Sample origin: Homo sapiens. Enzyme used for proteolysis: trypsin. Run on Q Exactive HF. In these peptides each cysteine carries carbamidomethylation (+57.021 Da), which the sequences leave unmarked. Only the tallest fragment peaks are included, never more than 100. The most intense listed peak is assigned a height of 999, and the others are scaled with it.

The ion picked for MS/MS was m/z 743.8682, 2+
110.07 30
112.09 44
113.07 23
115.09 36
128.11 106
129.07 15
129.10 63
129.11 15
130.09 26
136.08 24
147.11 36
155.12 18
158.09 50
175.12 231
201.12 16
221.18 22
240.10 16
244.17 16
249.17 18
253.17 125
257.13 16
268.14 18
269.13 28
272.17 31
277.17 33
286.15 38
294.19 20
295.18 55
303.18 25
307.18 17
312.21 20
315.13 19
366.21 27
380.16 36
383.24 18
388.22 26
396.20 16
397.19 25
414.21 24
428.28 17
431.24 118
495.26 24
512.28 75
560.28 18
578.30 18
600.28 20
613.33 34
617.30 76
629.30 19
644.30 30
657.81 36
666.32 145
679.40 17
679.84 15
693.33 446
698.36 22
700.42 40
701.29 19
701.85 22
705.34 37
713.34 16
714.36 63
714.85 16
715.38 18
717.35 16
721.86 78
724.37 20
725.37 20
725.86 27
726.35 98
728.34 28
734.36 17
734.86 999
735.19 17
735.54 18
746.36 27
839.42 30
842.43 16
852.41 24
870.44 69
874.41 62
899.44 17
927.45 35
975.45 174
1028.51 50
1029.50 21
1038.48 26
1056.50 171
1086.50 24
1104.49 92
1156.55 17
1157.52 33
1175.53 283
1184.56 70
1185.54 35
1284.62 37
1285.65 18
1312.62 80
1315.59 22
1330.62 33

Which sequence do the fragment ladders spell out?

Neutral precursor mass: 1485.722 Da, from m/z 743.8682 at charge 2+.

Reading the y ions from the C-terminus, with water plus a proton (19.018) as the start:
y1 175.12: +156.10 = R
y2 303.18: +128.06 = Q
y3 431.24: +128.06 = Q
y4 560.28: +129.04 = E
y5 617.30: +57.02 = G
y7 874.41: +257.11 = possibly A + W, or E + Q (order not shown)
y8 975.45: +101.04 = T
y9 1104.49: +129.04 = E
y10 1175.53: +71.04 = A
Gap from the last y ion to MH+: 311.20 = an open gap

Starting from a proton (1.007), the b series reads from the N-terminus:
b 312.21: +311.20 = an open gap
b 383.24: +71.03 = A
b 512.28: +129.04 = E
b 613.33: +101.05 = T
b 870.44: +257.11 = possibly A + W, or E + Q (order not shown)
b 927.45: +57.01 = G
b 1056.50: +129.05 = E
b 1184.56: +128.06 = Q
b 1312.62: +128.06 = Q
Subtract the last b ion from the whole peptide (MH+, less water): 156.10 = R

Together the steps give (311.20 Da)AET(257.11 Da)GEQQR, with each open stretch written as its mass.

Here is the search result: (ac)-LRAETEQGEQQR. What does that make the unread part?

311.20: (ac)-LR, 311.196 by calculation
257.11: EQ, 257.101 by calculation
The whole peptide comes to 1485.717 Da, against 1485.722 measured.

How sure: fairly confident, 90%
Labelled peaks: imm R-NH3 112.09, a1 128.11, imm R 129.11, y1-NH3 158.09, y1 175.12, y2-NH3 286.15, b2-H2O 294.19, b2-NH3 295.18, y2 303.18, b2 312.21, int(EQG) 315.13, b3-NH3 366.21, b3 383.24, y3-NH3 414.21, y3 431.24, b4-NH3 495.26, b4 512.28, y4 560.28, y5-NH3 600.28, b5 613.33, y5 617.30, y11-NH3^2+ 657.81, y11^2+ 666.32, b6-H2O 724.37, y6-NH3 728.34, precursor-H2O^2+ 734.86, b7-H2O 852.41, b7 870.44, y7 874.41, b8 927.45, y8 975.45, a9 1028.51, b9-H2O 1038.48, b9 1056.50, y9-H2O 1086.50, y9 1104.49, y10-H2O 1157.52, y10 1175.53, b10 1184.56, a11 1284.62, b11 1312.62